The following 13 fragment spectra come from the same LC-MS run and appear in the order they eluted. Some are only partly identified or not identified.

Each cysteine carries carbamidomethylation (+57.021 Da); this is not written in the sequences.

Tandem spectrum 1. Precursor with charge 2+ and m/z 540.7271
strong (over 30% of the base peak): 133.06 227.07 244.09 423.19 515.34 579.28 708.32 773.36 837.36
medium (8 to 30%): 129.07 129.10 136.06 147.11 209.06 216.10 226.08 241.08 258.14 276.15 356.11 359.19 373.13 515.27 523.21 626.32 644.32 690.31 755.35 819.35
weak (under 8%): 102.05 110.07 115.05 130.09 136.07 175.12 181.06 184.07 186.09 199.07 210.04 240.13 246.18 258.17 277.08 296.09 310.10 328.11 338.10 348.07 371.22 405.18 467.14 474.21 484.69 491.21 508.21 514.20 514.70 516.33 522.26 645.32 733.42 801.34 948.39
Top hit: DQEEGVM[+15.9949]EK - confident
Fragment assignments:
immonium E	102.05
y1-18	129.10
y1-17	130.09
y1	147.11
a2	216.10
b2-18	226.08
b2-17	227.07
b2	244.09
y2-18	258.14
y2	276.15
int(M[+15.9949]E)	277.08
b3-17	356.11
y3-64	359.19
b3	373.13
y3-18	405.18
y3	423.19
y8-18^2	474.21
y4	522.26
y5	579.28
y6-64	644.32
y6-18	690.31
y6	708.32
y7-64	773.36
y7-18	819.35
y7	837.36
y8-17	948.39

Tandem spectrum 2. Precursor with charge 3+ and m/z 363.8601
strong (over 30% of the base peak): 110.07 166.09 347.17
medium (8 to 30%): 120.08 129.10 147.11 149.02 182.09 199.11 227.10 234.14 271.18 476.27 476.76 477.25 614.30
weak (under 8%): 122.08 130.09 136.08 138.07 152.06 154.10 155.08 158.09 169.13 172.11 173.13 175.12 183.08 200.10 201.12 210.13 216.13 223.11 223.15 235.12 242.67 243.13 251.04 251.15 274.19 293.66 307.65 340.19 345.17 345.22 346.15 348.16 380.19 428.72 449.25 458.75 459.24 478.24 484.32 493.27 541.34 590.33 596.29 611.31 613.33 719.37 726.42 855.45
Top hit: HPQ[+0.9840]LHIESK - confident
Fragment assignments:
immonium H	110.07
y1-18	129.10
y1-17	130.09
y1	147.11
int(PQ[+0.9840]-28)	199.11
y2-18	216.13
int(LH-28)	223.15
int(PQ[+0.9840])	227.10
y2	234.14
b2	235.12
int(Q[+0.9840]L)	243.13
int(LH)	251.15
b5^2	307.65
int(PQ[+0.9840]L)	340.19
y3-18	345.17
b3-18	346.15
int(Q[+0.9840]LH)	380.19
b7^2	428.72
a4	449.25
b4-18	459.24
y4	476.27
y8^2	476.76
b4	477.25
int(Q[+0.9840]LHI)	493.27
int(PQ[+0.9840]LHI)	590.33
b5-18	596.29
y5	613.33
b5	614.30
int(PQ[+0.9840]LHIE)	719.37
y6	726.42
y7	855.45

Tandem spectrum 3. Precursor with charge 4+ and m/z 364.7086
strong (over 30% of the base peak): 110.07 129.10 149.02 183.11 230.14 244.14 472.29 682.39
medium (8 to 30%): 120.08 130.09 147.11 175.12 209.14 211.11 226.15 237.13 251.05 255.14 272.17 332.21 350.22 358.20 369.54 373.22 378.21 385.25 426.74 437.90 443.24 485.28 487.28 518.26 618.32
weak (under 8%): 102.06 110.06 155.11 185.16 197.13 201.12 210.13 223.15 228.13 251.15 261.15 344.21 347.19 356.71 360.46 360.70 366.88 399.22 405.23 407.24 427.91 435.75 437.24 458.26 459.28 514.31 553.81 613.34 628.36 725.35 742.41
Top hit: HVLHVQLN[+0.9840]RPNK - likely; or HVLHVQ[+0.9840]LNRPNK - unlikely
Same sequence; the site is what is uncertain.
Fragment assignments (best match):
b2-18^2	110.06
immonium H	110.07
y1-18	129.10
y1-17	130.09
y1	147.11
a2	209.14
b2	237.13
b4^2	244.14
y2	261.15
b3-18	332.21
b3	350.22
y3	358.20
prec-17^4	360.46
prec-17^4 iso1	360.70
b9^3	366.88
y9^3	369.54
b10^3	399.22
y10^3	407.24
y7^2	435.75
b11^3	437.24
a4	459.28
y8^2	485.28
b4	487.28
y4	514.31
y9^2	553.81
y6	742.41

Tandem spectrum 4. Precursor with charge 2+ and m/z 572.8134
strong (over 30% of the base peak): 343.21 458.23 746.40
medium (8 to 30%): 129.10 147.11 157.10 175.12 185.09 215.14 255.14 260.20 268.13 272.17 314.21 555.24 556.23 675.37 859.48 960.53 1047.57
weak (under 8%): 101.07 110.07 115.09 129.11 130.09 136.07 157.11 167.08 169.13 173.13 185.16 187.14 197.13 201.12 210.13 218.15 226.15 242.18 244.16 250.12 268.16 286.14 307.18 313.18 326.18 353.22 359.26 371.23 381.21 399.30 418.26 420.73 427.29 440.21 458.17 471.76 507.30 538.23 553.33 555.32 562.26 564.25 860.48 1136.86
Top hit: PSTIAEQTVAK - confident
Fragment assignments:
immonium Q	101.07
y1-18	129.10
y1-17	130.09
y1	147.11
a2	157.10
b2-18	167.08
b2	185.09
y2-17	201.12
y2	218.15
b3-18	268.13
b3	286.14
b4-18	381.21
y4	418.26
y9-18^2	471.76
y6	675.37
y7	746.40
y8	859.48
y9	960.53
y10	1047.57

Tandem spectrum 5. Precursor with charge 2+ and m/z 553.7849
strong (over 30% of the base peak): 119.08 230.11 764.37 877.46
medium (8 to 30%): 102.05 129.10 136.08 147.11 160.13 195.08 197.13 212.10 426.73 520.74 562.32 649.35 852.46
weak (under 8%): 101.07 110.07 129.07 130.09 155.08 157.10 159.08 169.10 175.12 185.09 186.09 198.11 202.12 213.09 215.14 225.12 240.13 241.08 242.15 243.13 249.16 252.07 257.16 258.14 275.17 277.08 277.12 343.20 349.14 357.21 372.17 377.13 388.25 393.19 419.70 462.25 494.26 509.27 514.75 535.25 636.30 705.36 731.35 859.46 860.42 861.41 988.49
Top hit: TQLN[+0.9840]SSSLQK - confident
Fragment assignments:
immonium Q	101.07
y1-18	129.10
y1-17	130.09
y1	147.11
a2	202.12
b2-18	212.10
b2-17	213.09
b2	230.11
int(QL)	242.15
y2-18	257.16
y2-17	258.14
y2	275.17
b3	343.20
y3	388.25
y9-18^2	494.26
y5	562.32
y6	649.35
y7	764.37
y8-18	859.46
y8-17	860.42
y8	877.46
y9-17	988.49

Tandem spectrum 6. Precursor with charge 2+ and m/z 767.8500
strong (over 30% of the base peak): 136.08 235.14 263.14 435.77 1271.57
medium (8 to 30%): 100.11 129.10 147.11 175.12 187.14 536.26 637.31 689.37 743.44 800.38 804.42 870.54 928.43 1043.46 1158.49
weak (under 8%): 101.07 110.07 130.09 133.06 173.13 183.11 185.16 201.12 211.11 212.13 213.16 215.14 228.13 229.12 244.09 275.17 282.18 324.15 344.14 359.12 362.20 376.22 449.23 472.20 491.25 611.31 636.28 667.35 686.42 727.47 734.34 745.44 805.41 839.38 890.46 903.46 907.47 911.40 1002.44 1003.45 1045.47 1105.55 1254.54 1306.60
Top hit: YVLDDQYTSSSGAK at M+1 - probable
Fragment assignments:
immonium Q	101.07
y1-18	129.10
y1-17	130.09
immonium Y	136.08
y1	147.11
int(VL-28)	185.16
y2-17	201.12
int(VL)	213.16
int(LD)	229.12
a2	235.14
int(DQ)	244.09
b2	263.14
y3	275.17
int(LDD)	344.14
int(DDQ)	359.12
y4	362.20
b3	376.22
y5	449.23
int(LDDQ)	472.20
b4	491.25
y6	536.26
y12^2	636.28
y7	637.31
b6	734.34
y8	800.38
y9-17	911.40
y9	928.43
y10	1043.46
y11	1158.49
y12-17	1254.54
y12	1271.57

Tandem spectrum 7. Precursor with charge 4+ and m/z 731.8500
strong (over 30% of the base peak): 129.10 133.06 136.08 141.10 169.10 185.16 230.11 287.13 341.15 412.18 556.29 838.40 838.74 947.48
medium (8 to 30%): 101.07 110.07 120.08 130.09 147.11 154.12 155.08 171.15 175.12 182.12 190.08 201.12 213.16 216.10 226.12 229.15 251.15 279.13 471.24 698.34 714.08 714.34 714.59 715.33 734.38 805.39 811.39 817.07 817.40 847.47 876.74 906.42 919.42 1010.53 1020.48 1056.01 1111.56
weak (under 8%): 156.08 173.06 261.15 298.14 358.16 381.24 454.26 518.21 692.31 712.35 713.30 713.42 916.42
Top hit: APQDPASM[+15.9949]PCTRPPSAPHYLTAVGMGAK - probable
Fragment assignments:
immonium Q	101.07
immonium H	110.07
y1-18	129.10
y1-17	130.09
immonium Y	136.08
a2	141.10
y1	147.11
b2	169.10
y2-17	201.12
int(PQD)	341.15
b4	412.18
b13^2	713.30
y8	734.38
y24^3	838.40
y24^3 iso1	838.74
y9	847.47
y25^3	876.74
y26^3	919.42
y10	1010.53
y20^2	1056.01

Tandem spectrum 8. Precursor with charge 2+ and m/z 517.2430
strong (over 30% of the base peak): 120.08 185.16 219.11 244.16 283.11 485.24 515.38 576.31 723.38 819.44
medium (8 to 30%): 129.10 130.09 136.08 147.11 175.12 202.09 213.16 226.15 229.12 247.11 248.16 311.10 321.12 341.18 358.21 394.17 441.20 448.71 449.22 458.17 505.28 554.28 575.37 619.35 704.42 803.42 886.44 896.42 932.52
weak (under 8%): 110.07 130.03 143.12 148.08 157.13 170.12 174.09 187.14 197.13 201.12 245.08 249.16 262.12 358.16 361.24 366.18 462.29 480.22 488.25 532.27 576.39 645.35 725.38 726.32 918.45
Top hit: M[+15.9949]YFAFNPK - confident
Fragment assignments:
immonium F	120.08
y1-18	129.10
y1-17	130.09
immonium Y	136.08
y1	147.11
y2-18	226.15
y2	244.16
b2-64	247.11
a2	283.11
b2	311.10
y3-17	341.18
y3	358.21
int(FAF)	366.18
b3-64	394.17
b3	458.17
int(FAFN)	480.22
prec-64^2	485.24
y4-17	488.25
y4	505.28
y5	576.31
y6	723.38
b6-64	726.32
y7	886.44

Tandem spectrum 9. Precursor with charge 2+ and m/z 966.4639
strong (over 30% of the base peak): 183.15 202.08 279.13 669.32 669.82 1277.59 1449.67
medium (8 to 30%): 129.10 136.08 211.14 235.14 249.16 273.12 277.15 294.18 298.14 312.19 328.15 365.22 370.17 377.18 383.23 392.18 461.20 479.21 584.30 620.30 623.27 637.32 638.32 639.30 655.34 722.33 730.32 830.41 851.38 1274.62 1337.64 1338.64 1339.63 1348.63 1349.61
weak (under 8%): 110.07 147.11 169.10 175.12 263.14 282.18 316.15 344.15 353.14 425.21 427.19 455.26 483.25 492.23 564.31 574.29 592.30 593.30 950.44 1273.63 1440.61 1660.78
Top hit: SNAPITAPTEVEVMDETK - confident
Fragment assignments:
y1-18	129.10
y1	147.11
int(AP)	169.10
int(PI-28)	183.15
b2	202.08
int(PI)	211.14
b3	273.12
int(API)	282.18
int(PIT-18)	294.18
int(PIT)	312.19
int(PTE)	328.15
b4-17	353.14
b4	370.17
int(APIT)	383.23
a5	455.26
b5	483.25
y4	492.23
b6	584.30
y5	623.27
b7-18	637.32
b7-17	638.32
y11^2	639.30
b7	655.34
y6	722.33
y15^2	830.41
y7	851.38
y8	950.44
y11	1277.59
y12	1348.63
y13	1449.67

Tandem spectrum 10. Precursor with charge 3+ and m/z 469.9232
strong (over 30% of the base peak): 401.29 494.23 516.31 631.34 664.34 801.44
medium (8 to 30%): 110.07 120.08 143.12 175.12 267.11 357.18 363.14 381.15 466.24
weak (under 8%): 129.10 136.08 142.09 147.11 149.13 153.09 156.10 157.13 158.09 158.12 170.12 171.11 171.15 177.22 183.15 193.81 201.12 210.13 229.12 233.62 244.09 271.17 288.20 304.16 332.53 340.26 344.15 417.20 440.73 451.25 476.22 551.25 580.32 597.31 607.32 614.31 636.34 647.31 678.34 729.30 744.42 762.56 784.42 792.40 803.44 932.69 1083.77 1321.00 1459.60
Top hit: HENIIGIN[+0.9840]DIIR - confident
Fragment assignments:
immonium H	110.07
int(IG-28)	143.12
y1-17	158.09
int(IG)	171.11
y1	175.12
int(IN[+0.9840]-28)	201.12
int(IN[+0.9840])	229.12
int(EN)	244.09
b2	267.11
y2-17	271.17
y2	288.20
b5^2	304.16
int(IN[+0.9840]D)	344.15
int(ENI)	357.18
b3-18	363.14
b3	381.15
y3	401.29
a4	466.24
b4-18	476.22
b4	494.23
y4	516.31
b5	607.32
y5-17	614.31
y5	631.34
a6	636.34
b6-17	647.31
b6	664.34
y6	744.42
y7-17	784.42
y7	801.44

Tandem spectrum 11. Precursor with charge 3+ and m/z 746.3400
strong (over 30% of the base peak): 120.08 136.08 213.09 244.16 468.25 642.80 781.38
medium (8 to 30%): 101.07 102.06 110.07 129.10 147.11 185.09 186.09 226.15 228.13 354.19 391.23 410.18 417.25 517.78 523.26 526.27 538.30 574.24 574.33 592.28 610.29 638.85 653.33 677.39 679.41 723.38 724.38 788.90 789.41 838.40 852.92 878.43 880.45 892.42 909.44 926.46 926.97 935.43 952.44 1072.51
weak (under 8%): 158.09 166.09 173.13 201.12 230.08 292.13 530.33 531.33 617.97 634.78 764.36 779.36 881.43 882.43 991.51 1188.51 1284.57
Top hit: GSHQISLDN[+0.9840]PDYQQDFFPK - likely; or GSHQISLDNPDYQQDFFPK at M+1 - unlikely
Deamidation and a 13C precursor both add about 1 Da.
Fragment assignments (best match):
immonium Q	101.07
immonium H	110.07
immonium F	120.08
y1-18	129.10
immonium Y	136.08
y1	147.11
int(IS-28)	173.13
int(N[+0.9840]P-28)	185.09
int(IS)	201.12
int(N[+0.9840]P)	213.09
y2-18	226.15
y2	244.16
int(YQ)	292.13
y3	391.23
b4	410.18
b5	523.26
y4	538.30
b6-18	592.28
b6	610.29
y10^2	642.80
y5	653.33
b7	723.38
y6-17	764.36
y6	781.38
b8	838.40
y7-17	892.42
y7	909.44
y8	1072.51
y10	1284.57

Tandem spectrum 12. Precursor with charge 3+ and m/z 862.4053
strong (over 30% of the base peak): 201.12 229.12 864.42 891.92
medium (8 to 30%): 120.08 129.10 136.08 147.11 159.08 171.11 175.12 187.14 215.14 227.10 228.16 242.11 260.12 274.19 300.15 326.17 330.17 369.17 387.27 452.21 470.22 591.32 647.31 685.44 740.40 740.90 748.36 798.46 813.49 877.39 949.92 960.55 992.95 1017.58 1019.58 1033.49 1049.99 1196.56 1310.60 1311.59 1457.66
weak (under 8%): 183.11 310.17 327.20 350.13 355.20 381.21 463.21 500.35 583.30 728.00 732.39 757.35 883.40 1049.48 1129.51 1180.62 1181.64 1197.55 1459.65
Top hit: DITGTLSN[+0.9840]PEVFNYGVETHEAYK - confident
Fragment assignments:
immonium F	120.08
y1-18	129.10
immonium Y	136.08
y1	147.11
int(TG)	159.08
int(IT-28)	187.14
a2	201.12
int(IT)	215.14
int(PE)	227.10
b2	229.12
int(TGT-18)	242.11
int(TGT)	260.12
y2	310.17
int(PEV)	326.17
b3	330.17
b4-18	369.17
y3	381.21
b5-18	470.22
b6-18	583.30
y5	647.31
y6	748.36
y7	877.39
b9-17	883.40
y15^2	891.92
y17^2	992.95
y9	1033.49
y18^2	1049.48
b21-18^2	1129.51
y10	1196.56
y11	1310.60
y12	1457.66

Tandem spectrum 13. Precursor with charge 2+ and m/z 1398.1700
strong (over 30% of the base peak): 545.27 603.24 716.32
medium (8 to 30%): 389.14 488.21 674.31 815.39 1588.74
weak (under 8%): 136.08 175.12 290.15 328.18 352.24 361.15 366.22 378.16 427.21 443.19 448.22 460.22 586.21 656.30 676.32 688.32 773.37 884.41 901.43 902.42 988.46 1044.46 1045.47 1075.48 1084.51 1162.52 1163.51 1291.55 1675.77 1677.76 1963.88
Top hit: QNYVDLVSSLSPSLESSSQVEPGTDR at M+1 - probable
Fragment assignments:
immonium Y	136.08
y1	175.12
y2	290.15
int(VDL)	328.18
int(YVD)	378.16
b3-17	389.14
int(PSLE)	427.21
y4	448.22
b4-17	488.21
y5	545.27
b5-17	603.24
y6-18	656.30
y6	674.31
b6-17	716.32
y7	773.37
b7-17	815.39
y8-17	884.41
y8	901.43
b8-17	902.42
y9	988.46
y10	1075.48
y11	1162.52
y12	1291.55
y15	1588.74
y16	1675.77

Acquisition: Organism: Homo sapiens. Kinase enrichment with multidrug inhibitor beads (MIB), tryptic digestion, LC-MS/MS on a 2 m monolithic silica-C18 column with a Q Exactive, data-dependent acquisition. Recorded for this sample: extract: multidrug inhibitor bead kinase enrichment; method: 2 m monolithic silica-C18 column, Q Exactive. Protease: trypsin. MS2 fragmentation method: HCD.